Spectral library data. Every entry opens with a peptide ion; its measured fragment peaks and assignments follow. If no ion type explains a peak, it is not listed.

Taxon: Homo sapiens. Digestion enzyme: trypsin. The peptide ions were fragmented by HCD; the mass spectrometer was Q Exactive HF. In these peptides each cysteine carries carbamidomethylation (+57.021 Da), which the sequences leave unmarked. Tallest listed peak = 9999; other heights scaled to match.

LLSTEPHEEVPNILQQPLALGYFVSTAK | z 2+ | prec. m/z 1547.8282
235.119 <609> int(PH);
319.197 <445> y3;
406.230 <1593> y4;
493.204 <913> int(EPHE);
505.299 <831> y5;
592.272 <1918> int(PHEEV);
652.366 <1385> y6;
694.389 <483> int(PNILQQ);
778.413 <989> b7;
815.429 <694> y7;
872.452 <3506> y8;
907.457 <1522> b8;
985.537 <1976> y9;
1018.481 <571> b9-H2O;
1036.496 <4413> b9;
1056.574 <1561> y10;
1107.574 <959> a10;
1117.552 <967> b10-H2O;
1135.564 <9999> b10;
1266.712 <5941> y12;
1276.182 <2300> y23++;
1346.656 <737> b12;
1377.746 <860> y13-NH3;
1394.781 <1444> y13;
1459.750 <1616> b13;
1505.803 <655> y14-NH3;
1522.831 <1281> y14;
1538.811 <869> precursor-H2O++;
1539.313 <2159> precursor-NH3++;
1572.830 <1509> b14;
1635.920 <1790> y15;
1700.884 <1700> b15;
1749.008 <561> y16;
1811.934 <497> b16-NH3;
1828.957 <3970> b16;
1943.080 <754> y18-NH3;
1960.093 <9385> y18;
2039.079 <789> b18;
2059.172 <1120> y19;
2110.126 <1125> b19;
2188.230 <967> y20;
2223.228 <1016> b20;
2317.250 <627> y21;
2551.358 <572> y23
How sure: very strong

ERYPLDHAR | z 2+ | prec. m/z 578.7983
84.045 <533> imm. E-H2O;
86.097 <844> imm. L/I;
102.055 <452> a1;
110.071 <1738> imm. H;
112.087 <530> imm. R-NH3;
136.076 <747> imm. Y;
158.093 <337> y1-NH3;
175.119 <4658> y1;
246.158 <334> y2;
268.143 <375> b2-H2O;
269.124 <2071> b2-NH3;
286.152 <1774> b2;
354.691 <489> y6++;
366.190 <365> y3-NH3;
383.215 <9999> y3;
436.226 <583> y7++;
449.219 <419> b3;
456.222 <423> b7++;
498.241 <470> y4;
505.766 <487> y8-NH3++;
514.277 <4235> y8++;
569.793 <4717> precursor-H2O++;
570.287 <4305> precursor-NH3++;
611.335 <324> y5;
659.355 <394> b5;
708.379 <2878> y6;
756.370 <779> b6-H2O;
757.358 <422> b6-NH3;
774.379 <9389> b6;
871.443 <1810> y7;
911.436 <627> b7;
982.477 <867> b8
How sure: very strong